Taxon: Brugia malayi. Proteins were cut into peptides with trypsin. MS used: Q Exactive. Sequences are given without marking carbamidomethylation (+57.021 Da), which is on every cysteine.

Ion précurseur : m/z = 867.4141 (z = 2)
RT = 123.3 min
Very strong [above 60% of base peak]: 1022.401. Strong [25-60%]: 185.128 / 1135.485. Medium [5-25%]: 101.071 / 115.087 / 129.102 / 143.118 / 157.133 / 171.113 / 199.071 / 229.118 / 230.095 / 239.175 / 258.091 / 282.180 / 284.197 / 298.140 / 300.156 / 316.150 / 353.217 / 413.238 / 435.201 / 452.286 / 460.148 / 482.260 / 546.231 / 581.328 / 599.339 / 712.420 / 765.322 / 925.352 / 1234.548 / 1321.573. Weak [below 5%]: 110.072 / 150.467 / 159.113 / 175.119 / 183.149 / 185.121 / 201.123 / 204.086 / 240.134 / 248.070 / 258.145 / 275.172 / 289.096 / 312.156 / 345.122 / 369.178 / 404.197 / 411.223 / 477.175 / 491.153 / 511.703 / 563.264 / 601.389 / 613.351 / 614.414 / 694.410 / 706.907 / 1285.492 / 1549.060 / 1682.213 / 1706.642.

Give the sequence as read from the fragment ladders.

A precursor at m/z 867.4141 with charge 2+ means a neutral mass of 1732.814 Da.

Stepping through the y ions from the C-terminus, beginning from water plus a proton (19.018):
y2 275.172: +256.154 = tentatively K + Q, order unknown
y3 435.201: +160.029 = C(+57.02)
y4 563.264: +128.063 = Q
y6 765.322: +202.058 = tentatively A + M, or D + S, order unknown
y7 925.352: +160.030 = C(+57.02)
y8 1022.401: +97.049 = P
y9 1135.485: +113.084 = L/I
y10 1234.548: +99.063 = V
y11 1321.573: +87.025 = S
From the last y ion to the whole peptide (MH+): 412.25 = an open gap

b ladder as read from the N-terminus, with a proton (1.007) as the base:
b2 185.128: +184.121 = tentatively A + L/I, order unknown
b3 284.197: +99.069 = V
b4 413.238: +129.041 = E
b6 599.339: +186.101 = tentatively S + V, order unknown
b7 712.420: +113.081 = L/I

Combined: <gap 184.121>VESVLPC<gap 202.058>QC<gap 256.154>. These steps give only the mass of each gap. Any L could be I.

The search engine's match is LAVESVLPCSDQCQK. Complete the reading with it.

184.121 = LA (calculated 184.121)
202.058 = SD (calculated 202.059)
256.154 = QK (calculated 256.154)
Its calculated mass is 1732.812 Da, and the precursor gives 1732.814.

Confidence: very strong, 99%
Ion assignments: 1022.40 y8 | 1135.49 y9 | 185.13 b2 | 298.14 VES-H2O internal | 599.34 b6 | 171.11 AV internal | 460.15 PCSD internal | 157.13 a2 | 712.42 b7 | 284.20 b3 | 581.33 b6-H2O | 258.09 PC internal | 1321.57 y11 | 316.15 VES internal | 229.12 VE internal | 482.26 b5-H2O | 925.35 y7 | 435.20 y3 | 1234.55 y10 | 230.10 PC-CO internal | 765.32 y6 | 413.24 b4 | 101.07 imm Q | 300.16 AVE internal | 546.23 y4-NH3 | 143.12 AV-CO internal | 129.10 y1-H2O | 511.70 y8++ | 201.12 VE-CO internal | 563.26 y4 | 491.15 CSDQ internal | 289.10 QC internal | 275.17 y2 | 345.12 PCS internal | 258.15 y2-NH3 | 694.41 b7-H2O | 248.07 CS internal